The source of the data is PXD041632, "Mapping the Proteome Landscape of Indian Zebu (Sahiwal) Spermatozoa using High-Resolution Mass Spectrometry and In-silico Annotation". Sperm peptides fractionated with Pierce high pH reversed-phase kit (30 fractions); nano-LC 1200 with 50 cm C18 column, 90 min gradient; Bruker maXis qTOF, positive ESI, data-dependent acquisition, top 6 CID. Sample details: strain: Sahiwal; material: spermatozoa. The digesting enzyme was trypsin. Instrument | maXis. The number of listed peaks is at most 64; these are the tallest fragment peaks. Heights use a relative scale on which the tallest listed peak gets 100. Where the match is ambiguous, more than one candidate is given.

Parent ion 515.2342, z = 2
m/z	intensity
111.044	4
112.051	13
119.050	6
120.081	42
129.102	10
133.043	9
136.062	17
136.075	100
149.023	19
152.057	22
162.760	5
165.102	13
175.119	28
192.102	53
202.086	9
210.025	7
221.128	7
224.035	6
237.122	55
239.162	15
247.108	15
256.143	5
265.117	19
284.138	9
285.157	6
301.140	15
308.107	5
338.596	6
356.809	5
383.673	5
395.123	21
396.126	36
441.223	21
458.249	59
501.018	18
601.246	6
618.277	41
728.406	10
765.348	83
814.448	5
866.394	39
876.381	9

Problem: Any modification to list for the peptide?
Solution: Yes, the peptide is modified: carbamidomethylation on C4.

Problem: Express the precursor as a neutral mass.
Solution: 1028.454 Da, i.e. (m/z − 1.00728) × 2.

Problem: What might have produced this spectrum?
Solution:
1. YTFC[Carbamidomethyl]PWR (0.99)

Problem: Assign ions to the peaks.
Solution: 120.081 imm. F | 133.043 imm. C(cam) | 136.075 imm. Y | 175.119 y1 | 237.122 a2 | 247.108 b2-H2O | 256.143 internal PW-CO | 265.117 b2 | 284.138 internal PW | 308.107 internal FC[Carbamidomethyl] | 441.223 y3-NH3 | 458.249 y3 | 618.277 y4 | 765.348 y5 | 866.394 y6